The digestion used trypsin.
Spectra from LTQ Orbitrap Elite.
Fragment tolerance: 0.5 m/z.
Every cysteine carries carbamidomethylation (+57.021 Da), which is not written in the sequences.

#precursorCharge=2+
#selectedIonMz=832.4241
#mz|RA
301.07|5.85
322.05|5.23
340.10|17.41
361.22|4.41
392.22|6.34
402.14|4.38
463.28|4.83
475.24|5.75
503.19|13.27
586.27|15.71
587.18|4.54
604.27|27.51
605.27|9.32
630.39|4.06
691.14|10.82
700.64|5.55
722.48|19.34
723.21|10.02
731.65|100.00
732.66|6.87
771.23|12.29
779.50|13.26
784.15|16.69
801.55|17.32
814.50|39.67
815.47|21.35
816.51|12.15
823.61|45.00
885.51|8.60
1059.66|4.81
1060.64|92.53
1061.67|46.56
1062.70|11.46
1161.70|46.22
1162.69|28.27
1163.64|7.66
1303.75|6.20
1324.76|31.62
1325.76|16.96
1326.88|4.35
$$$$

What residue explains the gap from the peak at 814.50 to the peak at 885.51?
The gap amounts to 71.01; the matching residue is alanine (A) at residue mass 71.04.

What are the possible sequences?
TTHYTPLACGSNPLK[Label:2H(4)] (very strong, 99%)

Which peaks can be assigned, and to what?
361.22 y_3+ | 779.50 y_7+ | 1060.64 y_10+ | 1161.70 y_11+ | 1324.76 y_12+ | 731.65 y_13++ | 340.10 b_3+ | 503.19 b_4+ | 604.27 b_5+ | 814.50 b_7+ | 885.51 b_8+ | 1303.75 b_12+ | 722.48 y_13-H2O++ | 586.27 b_5-H2O+ | 823.61 p-H2O++ | 587.18 b_5-H2O+ 13C | 605.27 b_5+ 13C | 815.47 b_7+ 13C | 1061.67 y_10+ 13C | 1162.69 y_11+ 13C | 1325.76 y_12+ 13C

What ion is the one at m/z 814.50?
m/z: 814.50 | Ion: b_7+ | Description: the first 7 residues (TTHYTPL), charge 1+

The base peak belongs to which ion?
m/z: 731.65 | Ion: y_13++ | Description: the last 13 residues (HYTPLACGSNPLK), charge 2+

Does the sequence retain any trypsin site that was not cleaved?
There are none.

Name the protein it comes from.
H/ACA ribonucleoprotein complex subunit DKC1 (DKC1, O60832), residues 66 to 80.